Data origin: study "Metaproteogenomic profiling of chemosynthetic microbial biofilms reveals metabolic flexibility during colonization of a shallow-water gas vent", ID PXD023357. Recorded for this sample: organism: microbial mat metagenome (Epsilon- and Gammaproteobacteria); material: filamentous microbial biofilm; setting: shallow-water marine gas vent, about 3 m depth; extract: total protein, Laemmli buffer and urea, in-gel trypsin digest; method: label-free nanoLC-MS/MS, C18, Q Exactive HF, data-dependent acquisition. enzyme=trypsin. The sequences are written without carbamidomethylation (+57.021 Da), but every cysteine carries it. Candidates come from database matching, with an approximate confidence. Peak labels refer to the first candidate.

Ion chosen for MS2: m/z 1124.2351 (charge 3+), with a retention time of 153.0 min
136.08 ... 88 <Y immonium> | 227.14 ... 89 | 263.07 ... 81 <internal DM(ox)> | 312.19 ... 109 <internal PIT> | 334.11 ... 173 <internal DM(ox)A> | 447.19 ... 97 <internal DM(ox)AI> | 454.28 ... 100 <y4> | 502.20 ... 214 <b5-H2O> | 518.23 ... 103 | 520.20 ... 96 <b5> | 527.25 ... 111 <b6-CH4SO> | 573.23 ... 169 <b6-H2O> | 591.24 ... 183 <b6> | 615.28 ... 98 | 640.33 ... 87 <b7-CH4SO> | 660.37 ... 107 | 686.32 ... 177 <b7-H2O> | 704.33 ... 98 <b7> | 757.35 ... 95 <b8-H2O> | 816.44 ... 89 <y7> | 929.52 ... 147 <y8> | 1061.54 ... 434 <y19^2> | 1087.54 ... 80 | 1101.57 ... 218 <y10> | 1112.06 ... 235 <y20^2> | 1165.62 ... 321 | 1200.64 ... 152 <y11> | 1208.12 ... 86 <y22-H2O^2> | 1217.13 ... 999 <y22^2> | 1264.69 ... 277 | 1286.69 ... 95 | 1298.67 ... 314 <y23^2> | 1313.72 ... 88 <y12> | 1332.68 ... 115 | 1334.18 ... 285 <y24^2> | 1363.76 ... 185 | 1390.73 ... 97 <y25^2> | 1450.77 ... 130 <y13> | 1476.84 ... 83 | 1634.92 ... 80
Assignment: ASVDM(ox)AIAYPITPQSEVMHLVGDIYAQGHIK (90%)
Chemical formula: C150H236N38O46S2
Calculated monoisotopic mass: 3369.6737 Da
Bond coverage: 14 of 30